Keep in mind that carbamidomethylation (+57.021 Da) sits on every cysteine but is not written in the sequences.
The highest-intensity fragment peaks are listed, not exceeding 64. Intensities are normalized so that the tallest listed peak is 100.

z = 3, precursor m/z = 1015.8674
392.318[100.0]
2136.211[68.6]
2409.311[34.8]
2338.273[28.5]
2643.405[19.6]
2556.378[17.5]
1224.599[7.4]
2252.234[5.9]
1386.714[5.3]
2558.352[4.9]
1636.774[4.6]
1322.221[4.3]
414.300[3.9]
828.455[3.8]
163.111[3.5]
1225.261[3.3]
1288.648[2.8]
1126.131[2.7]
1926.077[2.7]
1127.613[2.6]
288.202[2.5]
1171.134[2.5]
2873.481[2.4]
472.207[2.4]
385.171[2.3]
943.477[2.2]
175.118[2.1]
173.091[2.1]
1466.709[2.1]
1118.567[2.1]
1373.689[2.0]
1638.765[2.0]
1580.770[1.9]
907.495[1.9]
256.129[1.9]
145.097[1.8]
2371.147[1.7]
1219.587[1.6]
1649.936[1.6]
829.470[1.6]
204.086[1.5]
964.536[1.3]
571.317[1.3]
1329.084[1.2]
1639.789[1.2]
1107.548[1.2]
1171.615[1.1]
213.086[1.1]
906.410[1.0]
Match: TATESFASDPILYRPVAVALDT(+27.99)KGPEIR
Certainty: more likely than not, 65%
Close rivals: TATESFASDPILYRPVAVALDTK(+27.99)GPEIR (less likely, 20%)
The peaks do not settle the modification site.
Protein: Pyruvate kinase PKM (PKM, P14618)
Precursor neutral mass: 3044.580 Da
Identified fragments (first sequence):
392.318[100.0] <?>
2136.211[68.6] <y19+>
2409.311[34.8] <y22+>
2338.273[28.5] <y21+>
2643.405[19.6] <y24+>
2556.378[17.5] <y23+>
1224.599[7.4] <?>
2252.234[5.9] <?>
1386.714[5.3] <y25++>
2558.352[4.9] <?>
1636.774[4.6] <?>
1322.221[4.3] <y24++>
414.300[3.9] <?>
828.455[3.8] <y7+>
163.111[3.5] <?>
1225.261[3.3] <?>
1288.648[2.8] <?>
1126.131[2.7] <y20++>
1926.077[2.7] <y17+>
1127.613[2.6] <y10+>
288.202[2.5] <y2+>
1171.134[2.5] <?>
2873.481[2.4] <y26+>
472.207[2.4] <b5-H2O+>
385.171[2.3] <b4-H2O+>
943.477[2.2] <y8+>
175.118[2.1] <y1+>
173.091[2.1] <b2+>
1466.709[2.1] <?>
1118.567[2.1] <?>
1373.689[2.0] <?>
1638.765[2.0] <?>
1580.770[1.9] <?>
907.495[1.9] <?>
256.129[1.9] <b3-H2O+>
145.097[1.8] <a2+>
2371.147[1.7] <?>
1219.587[1.6] <?>
1649.936[1.6] <y15+>
829.470[1.6] <?>
204.086[1.5] <?>
964.536[1.3] <?>
571.317[1.3] <y5+>
1329.084[1.2] <?>
1639.789[1.2] <?>
1107.548[1.2] <?>
1171.615[1.1] <?>
213.086[1.1] <internal DP>
906.410[1.0] <?>

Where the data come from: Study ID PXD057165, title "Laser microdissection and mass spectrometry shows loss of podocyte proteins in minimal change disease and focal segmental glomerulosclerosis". The sample was prepared from Homo sapiens. Conditions of this sample: material: kidney glomeruli (laser-microdissected, FFPE biopsy); clinical group: minimal change disease. The protease used was trypsin. The instrument was Q Exactive.